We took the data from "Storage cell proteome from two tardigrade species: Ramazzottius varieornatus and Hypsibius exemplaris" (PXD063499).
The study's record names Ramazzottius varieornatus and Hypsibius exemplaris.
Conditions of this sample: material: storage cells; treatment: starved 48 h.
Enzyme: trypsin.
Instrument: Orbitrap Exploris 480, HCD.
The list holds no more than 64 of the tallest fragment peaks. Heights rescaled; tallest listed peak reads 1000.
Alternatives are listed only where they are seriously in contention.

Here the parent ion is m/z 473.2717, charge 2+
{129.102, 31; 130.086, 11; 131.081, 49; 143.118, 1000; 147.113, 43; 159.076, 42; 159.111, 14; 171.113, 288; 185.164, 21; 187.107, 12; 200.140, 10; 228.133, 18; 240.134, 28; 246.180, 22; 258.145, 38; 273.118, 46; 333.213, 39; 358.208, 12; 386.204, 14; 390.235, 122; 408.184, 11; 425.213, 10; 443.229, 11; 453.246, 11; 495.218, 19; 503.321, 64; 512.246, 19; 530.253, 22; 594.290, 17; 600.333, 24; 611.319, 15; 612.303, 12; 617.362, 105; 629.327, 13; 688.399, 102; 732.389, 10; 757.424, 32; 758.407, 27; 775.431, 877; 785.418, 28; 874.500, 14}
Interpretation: AVSANLGSVK [0.99]
Calculated monoisotopic mass: 944.5291 Da | Matched intensity: 94% | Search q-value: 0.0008 | Protein: Dolichyl-diphosphooligosaccharide--protein glycosyltransferase subunit 2 (RvY_13923-1, A0A1D1VWY4) | Protein positions: 168-177 | Measured neutral mass: 944.529 Da | Stretches of unproven order: none
Identified fragments: [(147.113, "y1"), (246.180, "y2"), (333.213, "y3"), (390.235, "y4"), (503.321, "y5"), (617.362, "y6"), (688.399, "y7"), (775.431, "y8"), (874.500, "y9"), (171.113, "b2"), (258.145, "b3"), (443.229, "b5"), (129.102, "y1-H2O"), (130.086, "y1-NH3"), (600.333, "y6-NH3"), (757.424, "y8-H2O"), (758.407, "y8-NH3"), (240.134, "b3-H2O"), (425.213, "b5-H2O"), (143.118, "a2"), (131.081, "internal SA-CO"), (159.076, "internal SA"), (159.111, "internal VS-CO"), (187.107, "internal VS"), (200.140, "internal NL-CO"), (228.133, "internal NL"), (273.118, "internal SAN"), (386.204, "internal SANL")]